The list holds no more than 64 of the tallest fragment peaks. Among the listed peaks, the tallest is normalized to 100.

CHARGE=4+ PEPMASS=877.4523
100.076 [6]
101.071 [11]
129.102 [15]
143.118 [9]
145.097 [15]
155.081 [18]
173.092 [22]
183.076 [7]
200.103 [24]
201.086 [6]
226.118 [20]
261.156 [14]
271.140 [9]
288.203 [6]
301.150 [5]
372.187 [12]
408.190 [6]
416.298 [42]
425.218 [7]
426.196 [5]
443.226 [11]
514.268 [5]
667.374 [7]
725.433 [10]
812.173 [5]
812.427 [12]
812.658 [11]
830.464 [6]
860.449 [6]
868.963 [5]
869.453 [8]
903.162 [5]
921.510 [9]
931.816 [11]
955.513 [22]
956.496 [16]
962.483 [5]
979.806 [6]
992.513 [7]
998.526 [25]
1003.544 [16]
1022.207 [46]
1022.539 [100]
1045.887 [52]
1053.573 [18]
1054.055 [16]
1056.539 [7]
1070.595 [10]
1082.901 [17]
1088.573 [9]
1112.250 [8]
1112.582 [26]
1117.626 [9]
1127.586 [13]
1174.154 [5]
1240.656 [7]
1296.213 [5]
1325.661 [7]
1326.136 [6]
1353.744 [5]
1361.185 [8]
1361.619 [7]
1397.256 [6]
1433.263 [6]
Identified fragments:
y3 +LRK	416.298
y6 +PPD	725.433
y15++	921.510
y17++ +TY	1053.573
y18++ +K	1117.626
y19++ +L	1174.154
y21++ +ED	1296.213
y23++ +SD	1397.256
y23+++	931.816
y24+++ +A	955.513
y25+++ +E	998.526
y26+++ +A	1022.207
y27+++ +A	1045.887
y28+++ +Q	1088.573
y29+++ +A	1112.250
b2 +AT	173.092
b4 +AQ	372.187
b5 +A	443.226
b6 +A	514.268
y1-H2O	129.102
b2-H2O	155.081
b3-H2O	226.118
b5-H2O	425.218
b5-NH3	426.196
a2	145.097
AE-H2O internal	183.076
AQ internal	200.103
AE internal	201.086
AQA internal	271.140
TAQ internal	301.150
imm Q	101.071
y26+++ 13C	1022.539
y29+++ 13C	1112.582
Match: ATAQAAEASDEDLKTYYNLIRDQLTPPDLRK (strong, 90%)
Molecular formula: C152H244N42O53 | Precursor mass error: +3.2 ppm | Matched intensity: 70% | Backbone bonds with an ion: 14 of 30 | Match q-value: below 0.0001 | Protein's organism: Akkermansia muciniphila | Observed mass: 3505.780 Da | Stretches of unproven order: A1-T2, S9-D10, E11-D12, T15-Y16, Y17-T25, P26-D28, L29-K31

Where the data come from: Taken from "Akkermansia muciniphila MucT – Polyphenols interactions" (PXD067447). This sample is of Akkermansia muciniphila ATCC BAA-835 origin. Sample details: strain: MucT (ATCC BAA-835); material: cells; medium: basal medium; treatment: vehicle control; time: 21 h. The protein sample was treated with trypsin for digestion. Precursors were fragmented using HCD; instrument: Orbitrap Exploris 480.